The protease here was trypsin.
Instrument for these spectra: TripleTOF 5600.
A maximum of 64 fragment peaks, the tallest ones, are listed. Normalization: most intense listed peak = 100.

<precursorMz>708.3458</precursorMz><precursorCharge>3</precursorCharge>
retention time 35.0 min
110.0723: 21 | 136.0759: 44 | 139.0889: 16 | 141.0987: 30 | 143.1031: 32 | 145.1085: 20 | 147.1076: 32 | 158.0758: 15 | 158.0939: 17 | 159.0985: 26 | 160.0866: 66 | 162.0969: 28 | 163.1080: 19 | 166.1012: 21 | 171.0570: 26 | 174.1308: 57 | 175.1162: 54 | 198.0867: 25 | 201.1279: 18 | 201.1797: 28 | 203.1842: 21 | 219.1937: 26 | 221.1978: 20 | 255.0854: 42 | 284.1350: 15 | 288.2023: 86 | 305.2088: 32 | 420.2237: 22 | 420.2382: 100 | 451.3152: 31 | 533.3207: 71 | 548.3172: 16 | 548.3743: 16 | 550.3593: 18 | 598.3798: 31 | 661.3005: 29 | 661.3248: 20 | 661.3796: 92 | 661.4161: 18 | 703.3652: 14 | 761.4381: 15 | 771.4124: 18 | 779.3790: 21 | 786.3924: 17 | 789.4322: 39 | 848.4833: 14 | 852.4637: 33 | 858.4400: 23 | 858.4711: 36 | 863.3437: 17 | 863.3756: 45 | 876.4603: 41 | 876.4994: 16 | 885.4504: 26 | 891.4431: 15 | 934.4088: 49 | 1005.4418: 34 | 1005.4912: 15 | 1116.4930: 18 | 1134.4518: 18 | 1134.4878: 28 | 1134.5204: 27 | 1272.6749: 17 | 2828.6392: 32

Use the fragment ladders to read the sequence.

A neutral mass of 2122.016 Da follows from the precursor at m/z 708.3458 with charge 3+.

The y series is read from the C-terminus and starts from water plus a proton (19.018):
y1 175.1162: +156.0984 = R
y2 288.2023: +113.0861 = L/I
y? 863.3756: +575.1733 = residues not identified by this step
y? 934.4088: +71.0332 = A
y? 1005.4418: +71.0330 = A
y? 1134.4878: +129.0460 = E
End of the y ladder to MH+: 988.54 = residues not identified by this step

b ions: N-terminus first, starting mass one proton (1.007):
b1 420.2382: +419.2309 = D with the terminal +304.21
b2 533.3207: +113.0825 = L/I
b3 661.3796: +128.0589 = Q
b4 789.4322: +128.0526 = Q
b5 876.4603: +87.0281 = S

The complement of y 1134.4878 lies 113.08 from b 876.4603: L/I

So far the sequence reads (itraq8)-DLQQSLEAA[575.1733]LR, with masses in place of the unread parts. L is written for L/I.

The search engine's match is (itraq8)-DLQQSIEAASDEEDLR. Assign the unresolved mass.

Gap 575.1733 -> SDEED (575.171)
Its calculated mass is 2122.033 Da, and the precursor gives 2122.016.

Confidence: 0.99
Matched peaks: y1-NH3 = 158.0939, y1 = 175.1162, y2 = 288.2023, cleaved tag = 305.2088, b1 = 420.2382, b2 = 533.3207, b3 = 661.3796, a4 = 761.4381, b4 = 789.4322, b5-H2O = 858.4711, y7 = 863.3756, b5 = 876.4603, y8 = 934.4088, y9 = 1005.4418, y10-H2O = 1116.4930, y10 = 1134.4878